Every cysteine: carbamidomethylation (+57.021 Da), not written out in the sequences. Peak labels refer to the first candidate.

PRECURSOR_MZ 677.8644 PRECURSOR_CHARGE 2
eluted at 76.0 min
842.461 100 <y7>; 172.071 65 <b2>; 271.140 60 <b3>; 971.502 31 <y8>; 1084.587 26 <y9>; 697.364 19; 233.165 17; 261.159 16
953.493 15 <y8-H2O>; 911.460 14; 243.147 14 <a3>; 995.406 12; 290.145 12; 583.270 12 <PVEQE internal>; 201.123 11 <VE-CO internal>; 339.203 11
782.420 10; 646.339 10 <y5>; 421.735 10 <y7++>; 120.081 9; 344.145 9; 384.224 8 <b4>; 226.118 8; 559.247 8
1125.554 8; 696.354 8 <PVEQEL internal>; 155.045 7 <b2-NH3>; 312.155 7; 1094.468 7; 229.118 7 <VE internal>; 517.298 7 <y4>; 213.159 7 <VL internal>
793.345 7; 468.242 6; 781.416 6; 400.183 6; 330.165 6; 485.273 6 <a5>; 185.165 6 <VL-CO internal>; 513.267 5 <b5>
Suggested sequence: GNVLEPVEQELK
Confidence: 99%
Elemental formula: C59H99N15O21
Calculated monoisotopic mass: 1353.7140 Da
Bond coverage: 6 of 11
Residues the ladder does not order: G1-N2, P6-V7, Q9-K12

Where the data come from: The biological material was derived from Marchantia polymorpha. Sample details: run type: fraction series; material: thallus with rhizoids; pooled conditions: Tak-1, Tak-2, Mpfer-1, Mpmri-1; extract: strong cation exchange fractionation; fraction: SCX fraction 5. Proteins were cut into peptides with trypsin. Mass spectrometer Q Exactive Plus, fragmentation HCD.